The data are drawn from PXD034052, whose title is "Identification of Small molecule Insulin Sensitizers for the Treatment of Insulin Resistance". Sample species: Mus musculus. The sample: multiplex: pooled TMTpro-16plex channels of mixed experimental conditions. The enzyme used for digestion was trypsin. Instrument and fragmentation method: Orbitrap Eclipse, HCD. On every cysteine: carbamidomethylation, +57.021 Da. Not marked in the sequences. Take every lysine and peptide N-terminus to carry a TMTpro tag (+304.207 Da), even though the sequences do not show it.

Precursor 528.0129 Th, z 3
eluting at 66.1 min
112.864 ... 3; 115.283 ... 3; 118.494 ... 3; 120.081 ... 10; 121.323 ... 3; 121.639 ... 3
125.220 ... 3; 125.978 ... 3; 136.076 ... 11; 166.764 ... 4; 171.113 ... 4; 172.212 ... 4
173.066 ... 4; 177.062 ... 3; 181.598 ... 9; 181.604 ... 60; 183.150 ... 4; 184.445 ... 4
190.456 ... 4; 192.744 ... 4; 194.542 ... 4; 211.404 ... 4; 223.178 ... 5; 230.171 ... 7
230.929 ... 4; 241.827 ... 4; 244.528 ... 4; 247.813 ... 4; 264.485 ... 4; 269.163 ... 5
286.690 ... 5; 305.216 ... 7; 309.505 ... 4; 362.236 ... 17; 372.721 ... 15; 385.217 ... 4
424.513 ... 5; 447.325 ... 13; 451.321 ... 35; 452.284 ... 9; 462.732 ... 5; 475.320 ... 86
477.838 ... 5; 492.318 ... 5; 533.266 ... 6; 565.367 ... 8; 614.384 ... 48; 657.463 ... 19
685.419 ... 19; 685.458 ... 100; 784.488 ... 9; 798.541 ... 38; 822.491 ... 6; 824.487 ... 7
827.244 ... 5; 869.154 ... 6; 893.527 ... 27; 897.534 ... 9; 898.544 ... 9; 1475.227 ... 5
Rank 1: GLPLLVAYK
Confidence: 99%
Elemental formula: C64[13C]14H130N12[15N]4O17 | Bond coverage: 7 of 8 | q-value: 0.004 | Protein match: Eukaryotic translation initiation factor 5B (Eif5b, Q05D44) | Protein's organism: Mus musculus | Order not shown by the fragments: P3-L4
Annotated peaks:
451.321,y1
614.384,y2
685.419,y3
784.488,y4
362.236,b1
475.320,b2
685.458,b4
798.541,b5
447.325,a2
657.463,a4
171.113,int(VA)
136.076,imm Y
305.216,cleaved tag